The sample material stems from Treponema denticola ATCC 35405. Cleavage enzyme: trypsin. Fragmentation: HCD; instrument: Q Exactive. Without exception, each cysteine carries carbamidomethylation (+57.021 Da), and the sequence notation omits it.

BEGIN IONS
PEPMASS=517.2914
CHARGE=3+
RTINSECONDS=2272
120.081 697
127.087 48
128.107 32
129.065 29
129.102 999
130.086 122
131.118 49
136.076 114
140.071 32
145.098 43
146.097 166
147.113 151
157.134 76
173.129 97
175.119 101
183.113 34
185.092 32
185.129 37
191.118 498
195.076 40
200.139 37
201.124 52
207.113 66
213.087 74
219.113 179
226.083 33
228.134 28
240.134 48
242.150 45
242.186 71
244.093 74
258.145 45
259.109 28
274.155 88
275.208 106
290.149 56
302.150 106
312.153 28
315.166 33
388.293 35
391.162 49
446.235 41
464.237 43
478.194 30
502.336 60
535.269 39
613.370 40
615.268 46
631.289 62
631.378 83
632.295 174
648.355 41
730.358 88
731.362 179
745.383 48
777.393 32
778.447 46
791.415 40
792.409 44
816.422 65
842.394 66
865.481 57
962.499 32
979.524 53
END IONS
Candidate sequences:
* IKETVNSFENLKK (prob. 99%)
Modifications: none
Elemental formula: C69H116N18O22
Calculated mass: 1548.8512 Da
Matched intensity: 44%
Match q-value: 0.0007
Stretches of unproven order: I1-K2, E3-V5
Peaks accounted for: immonium F 120.081; y1-H2O 129.102; y1-NH3 130.086; y1 147.113; b2 242.186; y2 275.208; int(TVN) 315.166; y3 388.293; int(FEN) 391.162; int(NSFE) 478.194; y4 502.336; y5-H2O 613.370; y5 631.378; y6 778.447; y7 865.481; y8-NH3 962.499; y8 979.524